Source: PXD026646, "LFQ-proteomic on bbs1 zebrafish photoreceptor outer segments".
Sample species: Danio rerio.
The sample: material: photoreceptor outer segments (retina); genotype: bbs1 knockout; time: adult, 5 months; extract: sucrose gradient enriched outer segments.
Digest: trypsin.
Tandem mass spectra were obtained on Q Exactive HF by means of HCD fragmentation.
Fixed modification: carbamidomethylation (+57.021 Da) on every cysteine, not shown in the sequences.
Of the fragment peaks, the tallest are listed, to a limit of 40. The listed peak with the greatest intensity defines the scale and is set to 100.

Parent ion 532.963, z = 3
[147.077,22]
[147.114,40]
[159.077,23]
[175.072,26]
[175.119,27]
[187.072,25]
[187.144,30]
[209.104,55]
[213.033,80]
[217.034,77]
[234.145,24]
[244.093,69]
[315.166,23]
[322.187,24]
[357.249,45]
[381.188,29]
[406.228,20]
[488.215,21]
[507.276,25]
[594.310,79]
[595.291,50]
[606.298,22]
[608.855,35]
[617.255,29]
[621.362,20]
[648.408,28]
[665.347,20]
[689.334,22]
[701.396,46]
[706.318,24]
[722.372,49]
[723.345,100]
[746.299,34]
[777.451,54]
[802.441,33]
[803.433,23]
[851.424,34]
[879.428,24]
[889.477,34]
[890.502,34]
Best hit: AHTAPQTLEYKPIK [0.99]
Elemental formula: C73H117N19O21
Explained intensity: 22%
Bond coverage: 7 of 13
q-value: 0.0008
Precursor neutral mass: 1595.867 Da
Order taken from the database: A1-H2, T3-A4, P5-Q6, T7-L8, Y10-K11, P12-I13
What each peak is:
147.11  y1
357.25  y3
648.41  y5
777.45  y6
608.86  y10 2+
209.10  b2
381.19  b4
606.30  b6
689.33  b7-H2O